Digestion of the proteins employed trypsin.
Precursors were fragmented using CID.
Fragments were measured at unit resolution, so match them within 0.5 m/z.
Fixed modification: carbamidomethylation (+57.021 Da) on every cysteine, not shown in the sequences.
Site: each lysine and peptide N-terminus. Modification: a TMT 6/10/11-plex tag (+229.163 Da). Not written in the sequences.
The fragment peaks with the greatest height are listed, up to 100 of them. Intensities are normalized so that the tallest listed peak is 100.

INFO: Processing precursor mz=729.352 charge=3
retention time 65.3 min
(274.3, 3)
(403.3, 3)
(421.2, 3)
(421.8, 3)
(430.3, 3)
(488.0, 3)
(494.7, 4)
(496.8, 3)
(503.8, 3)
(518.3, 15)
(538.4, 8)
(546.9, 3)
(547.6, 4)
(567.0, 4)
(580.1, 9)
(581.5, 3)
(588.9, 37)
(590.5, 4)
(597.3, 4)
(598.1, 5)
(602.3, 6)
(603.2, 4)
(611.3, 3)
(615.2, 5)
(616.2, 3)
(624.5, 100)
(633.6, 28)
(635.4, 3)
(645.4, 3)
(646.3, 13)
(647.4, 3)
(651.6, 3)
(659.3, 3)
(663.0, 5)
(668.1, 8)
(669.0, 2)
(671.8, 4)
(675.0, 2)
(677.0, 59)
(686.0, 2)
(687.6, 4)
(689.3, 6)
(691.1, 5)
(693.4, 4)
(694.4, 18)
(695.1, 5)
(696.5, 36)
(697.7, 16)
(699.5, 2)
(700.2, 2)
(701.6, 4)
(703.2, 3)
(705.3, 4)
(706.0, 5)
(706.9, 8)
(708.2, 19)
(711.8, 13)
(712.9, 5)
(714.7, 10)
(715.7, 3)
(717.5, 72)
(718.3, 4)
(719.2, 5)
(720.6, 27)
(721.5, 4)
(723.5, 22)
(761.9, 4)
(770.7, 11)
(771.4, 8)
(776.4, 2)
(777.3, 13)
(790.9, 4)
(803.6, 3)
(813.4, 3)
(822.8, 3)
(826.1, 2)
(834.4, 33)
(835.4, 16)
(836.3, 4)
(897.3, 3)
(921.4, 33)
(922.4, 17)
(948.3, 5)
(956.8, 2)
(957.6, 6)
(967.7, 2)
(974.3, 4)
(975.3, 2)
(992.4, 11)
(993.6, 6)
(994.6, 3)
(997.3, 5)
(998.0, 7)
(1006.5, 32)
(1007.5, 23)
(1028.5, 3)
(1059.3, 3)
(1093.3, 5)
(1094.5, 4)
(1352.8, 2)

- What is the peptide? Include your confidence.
  SATLSSTESTASGMQDEVR
Match probability: 0.99

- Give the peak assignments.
  403.3 y3+, 496.8 y9++, 518.3 y4+, 538.4 b9-H2O++ or y10-H2O++, 588.9 b10-H2O++, 602.3 b4+, 624.5 b11-H2O++, 633.6 b11++, 646.3 y5+, 647.4 y5+ isotope, 677.0 b12++, 696.5 b13-H2O++, 723.5 parent-H2O+++, 770.7 b14++, 776.4 b6+, 777.3 y6+, 834.4 y7+, 835.4 y7+ isotope, 921.4 y8+, 922.4 y8+ isotope, 992.4 y9+, 993.6 y9+ isotope, 1006.5 b8+ or b18++

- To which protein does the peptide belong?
  A-kinase anchor protein 12 (Akap12, Q9WTQ5), residues 626 to 644.

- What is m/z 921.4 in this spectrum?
  m/z 921.4 = y8+; the last 8 residues (SGMQDEVR), charge 1+.